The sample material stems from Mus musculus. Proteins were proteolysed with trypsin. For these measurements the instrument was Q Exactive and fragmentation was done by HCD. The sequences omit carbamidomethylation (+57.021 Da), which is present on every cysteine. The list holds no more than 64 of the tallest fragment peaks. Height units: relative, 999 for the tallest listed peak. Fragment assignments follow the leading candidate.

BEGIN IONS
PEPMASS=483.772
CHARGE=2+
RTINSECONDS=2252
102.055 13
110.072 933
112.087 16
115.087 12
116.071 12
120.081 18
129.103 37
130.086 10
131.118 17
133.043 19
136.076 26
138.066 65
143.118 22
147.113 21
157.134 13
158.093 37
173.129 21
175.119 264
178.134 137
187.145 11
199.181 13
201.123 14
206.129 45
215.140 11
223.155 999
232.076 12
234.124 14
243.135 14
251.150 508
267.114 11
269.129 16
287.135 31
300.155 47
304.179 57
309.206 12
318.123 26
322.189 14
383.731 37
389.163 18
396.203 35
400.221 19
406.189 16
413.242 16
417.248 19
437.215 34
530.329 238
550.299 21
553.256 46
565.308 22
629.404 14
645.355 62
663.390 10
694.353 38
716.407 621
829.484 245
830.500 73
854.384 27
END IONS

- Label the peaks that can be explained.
  175.119 -> y1, 417.248 -> y3, 530.329 -> y4, 645.355 -> y5, 716.407 -> y6, 829.484 -> y7, 251.150 -> b2, 322.189 -> b3, 437.215 -> b4, 550.299 -> b5, 663.390 -> b6, 158.093 -> y1-NH3, 287.135 -> y2-NH3, 400.221 -> y3-NH3, 304.179 -> b3-H2O, 223.155 -> a2, 215.140 -> internal IE-CO, 243.135 -> internal IE, 300.155 -> internal IAD, 413.242 -> internal IADI, 102.055 -> imm E, 110.072 -> imm H, 112.087 -> imm R-NH3

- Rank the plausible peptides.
  HIADIIER
P(correct): 0.99

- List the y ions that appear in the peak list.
  y1, y3, y4, y5, y6 and y7.

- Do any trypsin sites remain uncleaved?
  No.